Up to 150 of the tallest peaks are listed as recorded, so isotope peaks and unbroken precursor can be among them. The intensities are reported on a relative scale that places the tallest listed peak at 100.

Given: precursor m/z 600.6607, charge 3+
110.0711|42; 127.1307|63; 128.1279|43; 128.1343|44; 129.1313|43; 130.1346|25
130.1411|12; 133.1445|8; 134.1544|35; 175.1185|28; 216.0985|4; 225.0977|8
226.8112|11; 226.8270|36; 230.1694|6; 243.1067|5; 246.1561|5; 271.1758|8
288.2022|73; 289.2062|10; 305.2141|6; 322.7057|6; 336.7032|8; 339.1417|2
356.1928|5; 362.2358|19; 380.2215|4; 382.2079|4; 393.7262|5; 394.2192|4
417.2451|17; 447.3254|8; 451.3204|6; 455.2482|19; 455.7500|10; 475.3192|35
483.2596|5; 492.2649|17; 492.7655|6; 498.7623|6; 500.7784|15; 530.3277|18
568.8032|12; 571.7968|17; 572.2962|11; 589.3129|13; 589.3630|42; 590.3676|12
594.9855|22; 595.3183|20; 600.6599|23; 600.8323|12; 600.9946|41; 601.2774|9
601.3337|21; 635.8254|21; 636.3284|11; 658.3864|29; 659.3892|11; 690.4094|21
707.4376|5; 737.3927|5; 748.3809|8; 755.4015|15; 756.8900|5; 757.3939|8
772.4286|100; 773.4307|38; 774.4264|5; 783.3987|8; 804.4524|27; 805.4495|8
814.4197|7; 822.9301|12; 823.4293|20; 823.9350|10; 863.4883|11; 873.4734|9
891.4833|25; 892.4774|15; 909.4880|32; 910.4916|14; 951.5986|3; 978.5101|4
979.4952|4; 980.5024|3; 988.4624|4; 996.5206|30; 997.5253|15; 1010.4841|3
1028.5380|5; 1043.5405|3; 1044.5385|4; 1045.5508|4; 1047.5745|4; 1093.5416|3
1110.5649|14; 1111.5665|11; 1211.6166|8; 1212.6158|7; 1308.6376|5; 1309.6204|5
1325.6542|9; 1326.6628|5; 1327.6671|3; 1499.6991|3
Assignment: [+304.2071]-GLNTNSHNQLEIR
Est. probability: 99%
Other contenders: -
Precursor error: -0.4 ppm
Cleavages seen: 12 of 12
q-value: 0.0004
Stretches of unproven order: none
Fragment matches: 175.1185 [y1]; 288.2022 [y2]; 417.2451 [y3]; 530.3277 [y4]; 658.3864 [y5]; 772.4286 [y6]; 909.4880 [y7]; 455.2482 [y7²⁺]; 996.5206 [y8]; 498.7623 [y8²⁺]; 1110.5649 [y9]; 1211.6166 [y10]; 1325.6542 [y11]; 362.2358 [b1]; 475.3192 [b2]; 589.3630 [b3]; 690.4094 [b4]; 804.4524 [b5]; 891.4833 [b6]; 1028.5380 [b7]; 571.7968 [b8²⁺]; 635.8254 [b9²⁺]; 756.8900 [b11²⁺]; 271.1758 [y2-NH3]; 755.4015 [y6-NH3]; 978.5101 [y8-H2O]; 979.4952 [y8-NH3]; 1093.5416 [y9-NH3]; 1308.6376 [y11-NH3]; 873.4734 [b6-H2O]; 748.3809 [b11-NH3²⁺]; 447.3254 [a2]; 863.4883 [a6]; 594.9855 [precursor-NH3³⁺]; 600.6599 [precursor³⁺]; 216.0985 [internal NT]; 225.0977 [internal SH]; 243.1067 [internal NQ]; 339.1417 [internal NSH]; 356.1928 [internal NQL]; 110.0711 [imm(H)]; 305.2141 [tag ion]; 127.1307 [tag reporter]; 128.1279 [tag reporter]; 128.1343 [tag reporter]; 129.1313 [tag reporter]; 130.1346 [tag reporter]; 130.1411 [tag reporter]; 133.1445 [tag reporter]; 134.1544 [tag reporter]; 289.2062 [y2 13C]; 455.7500 [y7²⁺ 13C]; 572.2962 [b8²⁺ 13C]; 590.3676 [b3 13C]; 595.3183 [precursor-NH3³⁺ 13C]; 600.9946 [precursor³⁺ 13C]; 601.3337 [precursor³⁺ 13C2]; 636.3284 [b9²⁺ 13C]; 659.3892 [y5 13C]; 757.3939 [b11²⁺ 13C]; 773.4307 [y6 13C]; 805.4495 [b5 13C]; 910.4916 [y7 13C]; 980.5024 [y8-NH3 13C]; 997.5253 [y8 13C]; 1111.5665 [y9 13C]; 1212.6158 [y10 13C]; 1326.6628 [y11 13C]; 1327.6671 [y11 13C2]

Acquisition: The peptides result from digestion with trypsin. Data acquired on Orbitrap Fusion Lumos.